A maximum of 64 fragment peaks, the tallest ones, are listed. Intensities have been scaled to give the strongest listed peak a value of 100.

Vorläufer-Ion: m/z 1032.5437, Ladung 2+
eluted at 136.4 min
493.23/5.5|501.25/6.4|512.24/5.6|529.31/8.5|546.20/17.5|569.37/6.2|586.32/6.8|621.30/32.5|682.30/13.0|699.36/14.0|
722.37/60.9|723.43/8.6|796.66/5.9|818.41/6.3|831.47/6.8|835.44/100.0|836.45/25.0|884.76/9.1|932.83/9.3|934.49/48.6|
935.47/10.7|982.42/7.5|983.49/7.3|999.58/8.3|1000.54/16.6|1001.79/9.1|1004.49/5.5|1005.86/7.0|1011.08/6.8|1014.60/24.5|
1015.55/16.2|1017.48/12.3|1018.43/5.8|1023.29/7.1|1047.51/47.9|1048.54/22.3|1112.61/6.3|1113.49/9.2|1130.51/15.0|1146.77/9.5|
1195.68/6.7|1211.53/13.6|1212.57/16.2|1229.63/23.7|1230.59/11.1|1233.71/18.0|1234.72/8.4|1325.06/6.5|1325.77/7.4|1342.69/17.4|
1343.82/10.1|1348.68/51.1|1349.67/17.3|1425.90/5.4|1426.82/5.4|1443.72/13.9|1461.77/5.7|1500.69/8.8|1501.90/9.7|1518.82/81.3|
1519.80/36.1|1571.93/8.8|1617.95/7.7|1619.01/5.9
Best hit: FANNVGIDSVLVLTGANTMK, 99%
Modifications: none
Molecular formula: C90H150N24O29S
Calculated mass: 2063.0721 Da
Share of listed intensity explained: 83%
Cleavages seen: 13 of 19
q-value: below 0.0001
From protein: Phosphoglycolate phosphatase (CGI_10000993, K1PLM9)
Protein positions: 300-319
Species: Magallana gigas
Precursor neutral mass: 2063.073 Da
Order taken from the database: F1-N4, N17-K20
Labelled peaks: 493.23: y4, 529.31: b5-NH3, 546.20: b5, 586.32: b6-NH3, 621.30: y6, 699.36: b7-NH3, 722.37: y7, 723.43: y7 13C, 818.41: y8-NH3, 831.47: b8, 835.44: y8, 836.45: y8 13C, 934.49: y9, 935.47: y9 13C, 1000.54: b10-NH3, 1017.48: b10, 1018.43: b10 13C, 1047.51: y10, 1048.54: y10 13C, 1112.61: b11-H2O, 1113.49: b11-NH3, 1130.51: b11, 1146.77: y11, 1211.53: b12-H2O, 1212.57: b12-NH3, 1229.63: b12, 1230.59: b12 13C, 1233.71: y12, 1234.72: y12 13C, 1325.77: b13-NH3, 1342.69: b13, 1343.82: b13 13C, 1348.68: y13, 1349.67: y13 13C, 1425.90: b14-H2O, 1443.72: b14, 1461.77: y14, 1500.69: b15, 1518.82: y15, 1519.80: y15 13C, 1571.93: b16, 1617.95: y16, 1619.01: y16 13C

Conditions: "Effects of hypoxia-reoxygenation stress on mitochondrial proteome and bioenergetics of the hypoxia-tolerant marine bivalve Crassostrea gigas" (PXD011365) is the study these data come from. Species sampled: Magallana gigas. Recorded for this sample: material: gill mitochondria; extract: phosphoprotein-enriched mitochondrial proteins. The proteins had been digested by trypsin. Tandem mass spectra were obtained by CID. Fragments were measured at unit resolution, so match them within 0.5 m/z.